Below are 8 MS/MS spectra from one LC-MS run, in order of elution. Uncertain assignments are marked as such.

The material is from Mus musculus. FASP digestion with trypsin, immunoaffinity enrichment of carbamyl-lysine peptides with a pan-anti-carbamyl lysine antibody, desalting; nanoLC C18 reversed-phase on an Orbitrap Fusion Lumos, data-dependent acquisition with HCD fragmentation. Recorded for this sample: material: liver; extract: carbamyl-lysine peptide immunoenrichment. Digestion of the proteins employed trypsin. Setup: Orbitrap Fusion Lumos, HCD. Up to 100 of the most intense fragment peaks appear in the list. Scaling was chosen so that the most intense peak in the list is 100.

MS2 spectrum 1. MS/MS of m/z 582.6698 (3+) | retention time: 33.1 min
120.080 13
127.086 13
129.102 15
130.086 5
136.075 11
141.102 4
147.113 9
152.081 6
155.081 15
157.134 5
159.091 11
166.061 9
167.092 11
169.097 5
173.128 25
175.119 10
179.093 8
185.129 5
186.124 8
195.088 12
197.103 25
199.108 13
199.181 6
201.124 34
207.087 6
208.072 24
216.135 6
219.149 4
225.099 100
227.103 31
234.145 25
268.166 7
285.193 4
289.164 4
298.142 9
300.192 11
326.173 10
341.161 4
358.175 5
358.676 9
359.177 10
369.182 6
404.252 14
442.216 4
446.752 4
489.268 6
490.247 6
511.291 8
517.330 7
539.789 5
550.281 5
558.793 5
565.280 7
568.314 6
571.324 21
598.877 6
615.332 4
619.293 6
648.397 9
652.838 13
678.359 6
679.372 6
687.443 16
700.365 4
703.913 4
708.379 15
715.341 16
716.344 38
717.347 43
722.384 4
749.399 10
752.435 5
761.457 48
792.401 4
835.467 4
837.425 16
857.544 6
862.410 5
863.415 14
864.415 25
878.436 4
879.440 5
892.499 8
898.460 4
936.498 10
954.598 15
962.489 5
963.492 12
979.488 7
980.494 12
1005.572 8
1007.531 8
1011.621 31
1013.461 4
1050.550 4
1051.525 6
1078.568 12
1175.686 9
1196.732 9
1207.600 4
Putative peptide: SHPEVK[+57.0215]GPGIGLLGISK
P(correct): 75%
Labelled peaks: y1-H2O = 129.102; y1-NH3 = 130.086; y1 = 147.113; a2 = 197.103; b2-H2O = 207.087; y2-H2O = 216.135; b2 = 225.099; y2 = 234.145; internal PGI = 268.166; internal PEV = 326.173; y4 = 404.252; internal PEVK[+57.0215] = 511.291; y5 = 517.330; b11-NH3++ = 550.281; b11++ = 558.793; y12++ = 598.877; b12++ = 615.332; y13++ = 648.397; y7 = 687.443; y14-H2O++ = 703.913; y15-H2O++ = 752.435; y15++ = 761.457; b7 = 792.401; y9 = 857.544; y10 = 954.598; y11 = 1011.621; y12 = 1196.732

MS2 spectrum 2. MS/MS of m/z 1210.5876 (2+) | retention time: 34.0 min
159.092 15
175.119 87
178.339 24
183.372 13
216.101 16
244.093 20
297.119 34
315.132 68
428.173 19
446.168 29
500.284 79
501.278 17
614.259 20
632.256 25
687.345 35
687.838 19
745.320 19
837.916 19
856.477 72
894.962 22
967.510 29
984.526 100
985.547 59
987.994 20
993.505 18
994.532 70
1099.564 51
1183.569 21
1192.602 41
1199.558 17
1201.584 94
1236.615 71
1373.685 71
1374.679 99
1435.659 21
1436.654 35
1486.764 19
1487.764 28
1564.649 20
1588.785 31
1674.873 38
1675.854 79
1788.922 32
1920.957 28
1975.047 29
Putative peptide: ENAMWLSTIHHDQPMKPLDR with an M+1 precursor
P(correct): 99%
Mods: none; Intensity explained: 65%; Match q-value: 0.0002
Labelled peaks: imm. W = 159.092; y1 = 175.119; a2 = 216.101; b2 = 244.093; b3-H2O = 297.119; b3 = 315.132; b4 = 446.168; y4 = 500.284; b5 = 632.256; y11++ = 687.345; b6 = 745.320; y14++ = 837.916; y7 = 856.477; y8-NH3 = 967.510; y8 = 984.526; y9 = 1099.564; b10 = 1183.569; p-NH3++ = 1201.584; y10 = 1236.615; y11 = 1373.685; y11 isotope = 1374.679; b12 = 1435.659; b12 isotope = 1436.654; y12 = 1486.764; y12 isotope = 1487.764

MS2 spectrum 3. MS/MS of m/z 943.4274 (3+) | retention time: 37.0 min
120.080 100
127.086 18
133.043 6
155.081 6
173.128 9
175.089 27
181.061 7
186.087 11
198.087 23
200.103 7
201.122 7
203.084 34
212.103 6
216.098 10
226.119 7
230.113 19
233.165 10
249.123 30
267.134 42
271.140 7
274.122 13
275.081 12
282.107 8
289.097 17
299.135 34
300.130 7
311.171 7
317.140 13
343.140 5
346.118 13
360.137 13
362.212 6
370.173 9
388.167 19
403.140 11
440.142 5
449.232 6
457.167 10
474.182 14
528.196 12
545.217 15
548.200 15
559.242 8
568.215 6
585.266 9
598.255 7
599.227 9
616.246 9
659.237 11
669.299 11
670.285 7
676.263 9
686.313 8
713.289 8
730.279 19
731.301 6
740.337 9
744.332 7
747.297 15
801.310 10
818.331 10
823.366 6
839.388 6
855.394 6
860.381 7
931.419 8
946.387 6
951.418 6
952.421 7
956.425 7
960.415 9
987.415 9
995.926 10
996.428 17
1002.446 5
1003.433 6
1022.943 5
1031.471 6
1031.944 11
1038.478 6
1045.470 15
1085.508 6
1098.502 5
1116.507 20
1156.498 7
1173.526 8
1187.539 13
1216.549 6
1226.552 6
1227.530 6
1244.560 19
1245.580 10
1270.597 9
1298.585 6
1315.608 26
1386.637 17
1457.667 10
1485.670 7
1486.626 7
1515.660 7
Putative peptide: AMANC[+57.0215]QAAQGQYVHTGSSGAAATQSLFT
P(correct): 90%
Mods: carbamidomethylation on C5; Intensity explained: 44%; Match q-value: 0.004
Labelled peaks: imm. F = 120.080; imm. C(cam) = 133.043; a2 = 175.089; internal SGA-H2O = 198.087; internal GAA = 200.103; b2 = 203.084; internal SGA = 216.098; y2-H2O = 249.123; y2 = 267.134; internal QAA = 271.140; b3 = 274.122; internal ANC[+57.0215] = 346.118; internal C[+57.0215]QA = 360.137; y3-H2O = 362.212; b4 = 388.167; internal NC[+57.0215]Q = 403.140; y4-H2O = 449.232; b5 = 548.200; b6-NH3 = 659.237; b6 = 676.263; b7-NH3 = 730.279; b7 = 747.297; b8-NH3 = 801.310; b8 = 818.331; b9 = 946.387; b19-H2O++ = 951.418; b19++ = 960.415; b20-NH3++ = 987.415; b20++ = 995.926; b20++ isotope = 996.428; b21-NH3++ = 1022.943

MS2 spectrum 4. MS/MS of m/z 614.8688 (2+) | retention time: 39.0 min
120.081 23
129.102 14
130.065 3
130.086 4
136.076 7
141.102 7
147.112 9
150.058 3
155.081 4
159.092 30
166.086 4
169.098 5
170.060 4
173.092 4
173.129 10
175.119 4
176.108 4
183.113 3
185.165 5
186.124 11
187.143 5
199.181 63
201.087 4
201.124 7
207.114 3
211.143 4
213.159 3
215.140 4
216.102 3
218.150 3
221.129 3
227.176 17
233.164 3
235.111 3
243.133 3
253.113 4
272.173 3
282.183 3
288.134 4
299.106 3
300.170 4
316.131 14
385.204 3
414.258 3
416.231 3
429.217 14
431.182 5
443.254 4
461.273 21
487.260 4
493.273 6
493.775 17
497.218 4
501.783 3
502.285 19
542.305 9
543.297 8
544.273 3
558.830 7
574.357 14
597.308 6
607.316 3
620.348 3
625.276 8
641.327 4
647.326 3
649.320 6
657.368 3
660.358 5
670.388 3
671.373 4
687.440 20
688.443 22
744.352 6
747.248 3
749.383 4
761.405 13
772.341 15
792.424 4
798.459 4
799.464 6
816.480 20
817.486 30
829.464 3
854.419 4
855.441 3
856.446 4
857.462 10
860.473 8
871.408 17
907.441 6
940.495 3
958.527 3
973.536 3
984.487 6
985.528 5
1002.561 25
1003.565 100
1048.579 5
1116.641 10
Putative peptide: IIWELIK[+57.0215]EK
P(correct): 70%
Labelled peaks: y1-H2O = 129.102; y1-NH3 = 130.086; y1 = 147.112; imm. W = 159.092; a2 = 199.181; b2 = 227.176; y3 = 461.273; y7-NH3++ = 493.273; y7++ = 501.783; y4 = 574.357; y5 = 687.440; y6-NH3 = 799.464; y6 = 816.480; y7-NH3 = 985.528; y7 = 1002.561

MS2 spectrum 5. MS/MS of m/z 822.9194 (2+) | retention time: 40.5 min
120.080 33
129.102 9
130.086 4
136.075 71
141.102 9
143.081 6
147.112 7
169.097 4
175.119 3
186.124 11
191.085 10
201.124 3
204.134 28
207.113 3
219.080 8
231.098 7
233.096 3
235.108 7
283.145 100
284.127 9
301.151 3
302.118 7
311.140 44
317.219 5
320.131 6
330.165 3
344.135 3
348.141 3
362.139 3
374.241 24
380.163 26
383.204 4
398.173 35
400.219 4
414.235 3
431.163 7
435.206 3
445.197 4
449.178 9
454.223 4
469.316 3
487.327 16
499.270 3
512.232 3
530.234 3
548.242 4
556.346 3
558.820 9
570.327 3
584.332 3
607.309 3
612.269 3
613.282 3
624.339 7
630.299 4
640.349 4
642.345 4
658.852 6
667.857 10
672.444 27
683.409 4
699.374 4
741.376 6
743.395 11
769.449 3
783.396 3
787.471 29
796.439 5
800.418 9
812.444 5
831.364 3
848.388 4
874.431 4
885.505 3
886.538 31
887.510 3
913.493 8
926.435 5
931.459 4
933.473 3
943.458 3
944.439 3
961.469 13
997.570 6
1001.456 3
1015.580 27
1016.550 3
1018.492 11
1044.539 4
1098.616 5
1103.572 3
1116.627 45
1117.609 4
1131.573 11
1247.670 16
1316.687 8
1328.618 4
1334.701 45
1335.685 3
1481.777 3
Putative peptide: YFSMTEVDK[+57.0215]LGIGK
P(correct): 90%
Mods: carbamidomethylation on K9; Intensity explained: 75%; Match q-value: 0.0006
Labelled peaks: imm. F = 120.080; y1-H2O = 129.102; y1-NH3 = 130.086; imm. Y = 136.075; y1 = 147.112; y2-H2O = 186.124; internal SM-CO = 191.085; y2 = 204.134; internal FS-CO = 207.113; internal SM = 219.080; internal TE = 231.098; internal MT = 233.096; internal FS = 235.108; a2 = 283.145; internal DK[+57.0215] = 301.151; internal SMT-H2O = 302.118; b2 = 311.140; y3 = 317.219; internal SMT = 320.131; internal TEV = 330.165; internal MTE = 362.139; y4 = 374.241; b3-H2O = 380.163; b3 = 398.173; internal VDK[+57.0215] = 400.219; internal DK[+57.0215]L = 414.235; internal TEVD = 445.197; internal K[+57.0215]LGI = 469.316; y5 = 487.327; y10++ = 558.820; y11++ = 624.339; y12-H2O++ = 658.852; y12++ = 667.857; y6 = 672.444; y7-H2O = 769.449; y7 = 787.471; y8 = 886.538; y9-H2O = 997.570; y9 = 1015.580; y10-H2O = 1098.616; y10 = 1116.627; y11 = 1247.670; y12-H2O = 1316.687; b11 = 1328.618; y12 = 1334.701; y13 = 1481.777

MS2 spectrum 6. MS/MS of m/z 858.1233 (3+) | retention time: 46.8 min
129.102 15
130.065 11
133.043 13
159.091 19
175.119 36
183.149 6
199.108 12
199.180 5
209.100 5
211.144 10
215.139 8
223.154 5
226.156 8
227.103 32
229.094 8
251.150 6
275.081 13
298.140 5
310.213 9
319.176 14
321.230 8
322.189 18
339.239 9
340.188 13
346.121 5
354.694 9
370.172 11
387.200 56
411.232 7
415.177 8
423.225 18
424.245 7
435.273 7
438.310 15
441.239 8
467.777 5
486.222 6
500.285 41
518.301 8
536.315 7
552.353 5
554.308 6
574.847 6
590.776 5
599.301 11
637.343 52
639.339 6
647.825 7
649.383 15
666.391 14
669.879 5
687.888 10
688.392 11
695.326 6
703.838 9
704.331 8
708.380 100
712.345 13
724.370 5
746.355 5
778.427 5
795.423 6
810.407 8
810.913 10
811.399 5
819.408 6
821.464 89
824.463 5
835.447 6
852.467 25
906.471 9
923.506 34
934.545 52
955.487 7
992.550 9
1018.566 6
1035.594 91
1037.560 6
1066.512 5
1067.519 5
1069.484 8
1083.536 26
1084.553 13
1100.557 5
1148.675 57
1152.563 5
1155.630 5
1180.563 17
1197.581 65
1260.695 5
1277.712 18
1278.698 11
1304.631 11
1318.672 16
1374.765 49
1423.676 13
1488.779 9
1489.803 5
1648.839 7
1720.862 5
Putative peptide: KPLVNNWAC[+57.0215]NPELTLIAHLPDR with an M+1 precursor
P(correct): 99%
Mods: carbamidomethylation on C9; Intensity explained: 82%; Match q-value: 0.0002
Labelled peaks: imm. C(cam) = 133.043; imm. W = 159.091; y1 = 175.119; internal PE-CO = 199.108; b4-NH3++ = 211.144; internal LT = 215.139; internal HL-CO = 223.154; b2 = 226.156; internal PE = 227.103; internal NN = 229.094; internal HL = 251.150; internal C[+57.0215]N = 275.081; internal PLV = 310.213; y5++ = 319.176; b3-H2O = 321.230; internal IAH = 322.189; b3 = 339.239; internal PEL = 340.188; y6++ = 354.694; y3-NH3 = 370.172; y3 = 387.200; y7++ = 411.232; internal LIAH = 435.273; b4 = 438.310; y8++ = 467.777; y4 = 500.285; y9++ = 518.301; b5 = 552.353; y10++ = 574.847; b10-NH3++ = 590.776; b10++ = 599.301; y5 = 637.343; b11++ = 647.825; b6 = 666.391; y12++ = 687.888; y12++ isotope = 688.392; b12-NH3++ = 703.838; y6 = 708.380; b12++ = 712.345; b14-H2O++ = 810.407; b14-H2O++ isotope = 810.913; b14++ = 819.408; y7 = 821.464; b7-NH3 = 835.447; b7 = 852.467; b8-NH3 = 906.471; b8 = 923.506; y8 = 934.545; y9-NH3 = 1018.566; y9 = 1035.594; b9-NH3 = 1066.512; y18++ = 1067.519; b9 = 1083.536; b19-NH3++ = 1084.553; y10 = 1148.675; b10-NH3 = 1180.563; b10 = 1197.581; y11-NH3 = 1260.695; y11 = 1277.712; y12 = 1374.765; b12 = 1423.676; y14 = 1648.839

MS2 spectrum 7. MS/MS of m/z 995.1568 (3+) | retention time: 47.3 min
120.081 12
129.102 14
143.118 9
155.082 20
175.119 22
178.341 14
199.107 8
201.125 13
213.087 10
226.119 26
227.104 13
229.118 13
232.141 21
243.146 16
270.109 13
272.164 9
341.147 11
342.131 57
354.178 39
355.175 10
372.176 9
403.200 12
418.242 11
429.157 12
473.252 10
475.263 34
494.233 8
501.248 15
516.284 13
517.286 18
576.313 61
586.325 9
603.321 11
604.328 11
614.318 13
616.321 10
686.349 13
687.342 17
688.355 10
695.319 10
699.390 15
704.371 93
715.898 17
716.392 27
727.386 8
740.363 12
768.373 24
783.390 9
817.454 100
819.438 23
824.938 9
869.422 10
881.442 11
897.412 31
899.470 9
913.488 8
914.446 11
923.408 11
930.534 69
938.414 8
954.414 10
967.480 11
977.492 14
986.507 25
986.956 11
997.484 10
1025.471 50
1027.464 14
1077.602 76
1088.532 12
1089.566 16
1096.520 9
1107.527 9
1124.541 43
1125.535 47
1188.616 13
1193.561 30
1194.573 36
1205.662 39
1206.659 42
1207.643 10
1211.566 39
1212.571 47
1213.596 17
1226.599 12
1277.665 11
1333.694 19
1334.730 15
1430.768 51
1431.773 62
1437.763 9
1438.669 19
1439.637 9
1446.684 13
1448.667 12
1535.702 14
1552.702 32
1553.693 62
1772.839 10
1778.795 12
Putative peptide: GLTMLDHEQVSPEDPGAQ[+0.9840]FLIQTGSVGR
P(correct): 50%
Lower-ranked matches: GLTMLDHEQVSPEDPGAQFLIQTGSVGR with an M+1 precursor (confidence 25%)
The 1 Da shift has two readings: isotope or deamidation.
Labelled peaks, assuming the first: imm. F = 120.081; a2 = 143.118; internal PG = 155.082; y1 = 175.119; internal PE-CO = 199.107; internal LD-CO = 201.125; internal DP = 213.087; internal PGA = 226.119; internal PE = 227.104; internal LD = 229.118; y2 = 232.141; internal DPG = 270.109; b3 = 272.164; internal DPGA = 341.147; internal PED = 342.131; b4 = 403.200; y4 = 418.242; y5 = 475.263; b5 = 516.284; y6 = 576.313; y7-H2O = 686.349; y7-NH3 = 687.342; y7 = 704.371; y14++ = 716.392; b7 = 768.373; y8 = 817.454; a8 = 869.422; b8 = 897.412; y9 = 930.534; a9 = 997.484; b9 = 1025.471; b19++ = 1027.464; y10 = 1077.602; b10-NH3 = 1107.527; b10 = 1124.541; b10 isotope = 1125.535; y11-H2O = 1188.616; b11-H2O = 1193.561; b11-H2O isotope = 1194.573; y11 = 1206.659; b11 = 1211.566; b11 isotope = 1212.571; y12 = 1277.665; y13 = 1334.730; y14 = 1431.773; b14 = 1552.702

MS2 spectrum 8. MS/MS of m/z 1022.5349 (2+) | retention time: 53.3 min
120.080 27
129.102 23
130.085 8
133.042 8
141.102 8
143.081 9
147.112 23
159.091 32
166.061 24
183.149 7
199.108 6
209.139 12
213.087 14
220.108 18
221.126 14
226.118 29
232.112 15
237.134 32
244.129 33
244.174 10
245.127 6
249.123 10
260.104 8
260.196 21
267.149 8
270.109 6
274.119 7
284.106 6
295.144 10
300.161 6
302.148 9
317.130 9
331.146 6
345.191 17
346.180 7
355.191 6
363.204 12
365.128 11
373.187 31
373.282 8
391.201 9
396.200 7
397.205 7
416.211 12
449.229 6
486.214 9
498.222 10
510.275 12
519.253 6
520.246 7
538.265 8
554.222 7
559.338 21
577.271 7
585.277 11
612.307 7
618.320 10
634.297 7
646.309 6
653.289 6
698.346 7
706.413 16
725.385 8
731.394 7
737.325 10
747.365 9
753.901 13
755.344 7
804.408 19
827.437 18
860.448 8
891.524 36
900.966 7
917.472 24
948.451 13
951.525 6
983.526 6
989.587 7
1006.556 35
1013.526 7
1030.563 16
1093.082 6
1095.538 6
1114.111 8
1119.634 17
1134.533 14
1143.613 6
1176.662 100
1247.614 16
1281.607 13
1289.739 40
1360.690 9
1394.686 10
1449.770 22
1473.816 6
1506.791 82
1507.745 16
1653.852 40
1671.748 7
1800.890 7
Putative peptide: AATFFGC[+57.0215]IGIDK[+57.0215]FGEILK
P(correct): 75%
Labelled peaks: imm. F = 120.080; y1-H2O = 129.102; y1-NH3 = 130.085; imm. C(cam) = 133.042; b2 = 143.081; y1 = 147.112; internal TF-CO = 221.126; b3-H2O = 226.118; b3 = 244.129; internal TF = 249.123; y2 = 260.196; internal FF-CO = 267.149; internal C[+57.0215]I = 274.119; internal FF = 295.144; a4 = 363.204; internal FGC[+57.0215] = 365.128; b4-H2O = 373.187; y3 = 373.282; b4 = 391.201; internal K[+57.0215]FGE = 519.253; b5-H2O = 520.246; b5 = 538.265; y5 = 559.338; b6-H2O = 577.271; y6 = 706.413; y12++ = 725.385; y13++ = 753.901; y14++ = 827.437; y7 = 891.524; y15++ = 900.966; y8 = 1006.556; p-H2O++ = 1013.526; y9 = 1119.634; y10 = 1176.662; y11 = 1289.739; y12 = 1449.770; y13 = 1506.791; y14 = 1653.852